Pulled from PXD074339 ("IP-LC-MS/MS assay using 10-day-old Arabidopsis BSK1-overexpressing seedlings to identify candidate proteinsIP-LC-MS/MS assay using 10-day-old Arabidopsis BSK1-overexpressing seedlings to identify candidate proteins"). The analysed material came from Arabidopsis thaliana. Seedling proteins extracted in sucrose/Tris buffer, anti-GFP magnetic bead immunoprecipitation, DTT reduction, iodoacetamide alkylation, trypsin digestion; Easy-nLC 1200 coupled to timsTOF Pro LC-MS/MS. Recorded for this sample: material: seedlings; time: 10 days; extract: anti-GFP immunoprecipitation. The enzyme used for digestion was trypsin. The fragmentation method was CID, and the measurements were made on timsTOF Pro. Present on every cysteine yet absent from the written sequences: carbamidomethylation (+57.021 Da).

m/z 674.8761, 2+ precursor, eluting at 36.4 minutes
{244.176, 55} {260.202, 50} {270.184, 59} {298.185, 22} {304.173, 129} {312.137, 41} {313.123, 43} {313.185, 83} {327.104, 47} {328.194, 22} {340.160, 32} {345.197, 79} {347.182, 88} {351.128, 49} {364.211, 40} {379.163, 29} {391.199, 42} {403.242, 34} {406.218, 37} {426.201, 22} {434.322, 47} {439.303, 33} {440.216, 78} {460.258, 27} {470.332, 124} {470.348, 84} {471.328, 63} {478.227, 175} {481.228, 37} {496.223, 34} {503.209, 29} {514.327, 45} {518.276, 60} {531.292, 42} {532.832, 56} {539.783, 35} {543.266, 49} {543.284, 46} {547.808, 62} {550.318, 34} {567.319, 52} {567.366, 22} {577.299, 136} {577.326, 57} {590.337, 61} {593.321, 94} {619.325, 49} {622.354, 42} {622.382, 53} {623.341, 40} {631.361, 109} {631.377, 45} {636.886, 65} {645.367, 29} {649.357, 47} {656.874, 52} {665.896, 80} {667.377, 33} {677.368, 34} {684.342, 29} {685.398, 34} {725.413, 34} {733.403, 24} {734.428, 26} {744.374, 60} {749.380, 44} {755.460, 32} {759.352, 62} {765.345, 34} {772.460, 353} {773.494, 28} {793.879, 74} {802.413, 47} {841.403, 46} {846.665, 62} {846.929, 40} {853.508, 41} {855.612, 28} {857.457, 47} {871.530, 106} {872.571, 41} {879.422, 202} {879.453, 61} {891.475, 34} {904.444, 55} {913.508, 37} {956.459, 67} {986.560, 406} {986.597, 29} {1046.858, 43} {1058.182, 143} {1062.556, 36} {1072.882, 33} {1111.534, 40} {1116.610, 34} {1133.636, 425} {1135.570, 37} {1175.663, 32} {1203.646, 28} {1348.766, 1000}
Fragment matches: {"1133.64": "y10", "986.56": "y9", "772.46": "y7", "879.42": "b8", "478.23": "b4", "577.30": "b5", "470.33": "y4", "631.36": "y11²⁺", "871.53": "y8", "593.32": "b11-NH3²⁺", "345.20": "b3-H2O", "440.22": "b8²⁺", "567.32": "y10²⁺", "260.20": "y2", "622.35": "y11-H2O²⁺", "391.20": "int(KFD)", "853.51": "y8-H2O", "1116.61": "y10-NH3"}
Likeliest peptide: SKFDVSTNPLLK - 0.99
Modified residues: none | Calculated monoisotopic mass: 1347.7398 Da | Precursor mass error: -1.6 ppm | Explained intensity: 35% | Bond coverage: 7 of 11 | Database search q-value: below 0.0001 | Precursor neutral mass: 1347.738 Da | Residues the ladder does not order: S6-N8, P9-L10, L11-K12